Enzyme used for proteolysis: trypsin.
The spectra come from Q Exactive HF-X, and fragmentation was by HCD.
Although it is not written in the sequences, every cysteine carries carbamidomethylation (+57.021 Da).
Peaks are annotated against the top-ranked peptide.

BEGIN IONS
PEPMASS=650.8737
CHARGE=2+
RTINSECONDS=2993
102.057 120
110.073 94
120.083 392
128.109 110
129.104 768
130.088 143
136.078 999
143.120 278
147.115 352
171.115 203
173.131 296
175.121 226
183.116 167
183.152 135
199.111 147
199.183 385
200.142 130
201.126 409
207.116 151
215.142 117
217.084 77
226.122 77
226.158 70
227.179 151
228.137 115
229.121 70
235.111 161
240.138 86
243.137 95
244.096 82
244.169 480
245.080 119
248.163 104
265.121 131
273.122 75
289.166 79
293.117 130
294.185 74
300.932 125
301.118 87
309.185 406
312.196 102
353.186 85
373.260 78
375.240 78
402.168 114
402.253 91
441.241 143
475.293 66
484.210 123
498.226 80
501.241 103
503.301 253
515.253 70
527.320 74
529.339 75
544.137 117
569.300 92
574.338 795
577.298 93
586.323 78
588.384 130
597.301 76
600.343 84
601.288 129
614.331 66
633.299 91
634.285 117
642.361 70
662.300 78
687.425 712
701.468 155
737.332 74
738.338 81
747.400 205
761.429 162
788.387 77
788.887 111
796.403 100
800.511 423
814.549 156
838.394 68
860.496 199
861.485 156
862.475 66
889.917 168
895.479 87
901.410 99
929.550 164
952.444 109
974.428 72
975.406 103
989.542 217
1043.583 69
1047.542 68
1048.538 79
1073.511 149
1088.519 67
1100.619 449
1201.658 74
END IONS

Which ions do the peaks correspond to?
175.121: y1
289.166: y2
402.253: y3
503.301: y4
574.338: y5
687.425: y6
800.511: y7
929.550: y8
1100.619: y10
1201.658: y11
201.126: b2
501.241: b5
614.331: b6
183.116: b2-H2O
240.138: b3-H2O
484.210: b5-NH3
597.301: b6-NH3
173.131: a2
642.361: precursor-NH3²⁺
273.122: int(TGN)
301.118: int(GNE)
402.168: int(TGNE)
102.057: immonium E

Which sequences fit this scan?
VTGNELIATLNR
Assignment confidence: 99%
Probably mixed in: DEDKLILNLTK, charge 2, m/z 651.38; its peaks: y1 147.115, b2 245.080, y2 248.163, y4 475.293, b5 601.288, y6 701.468, y7 814.549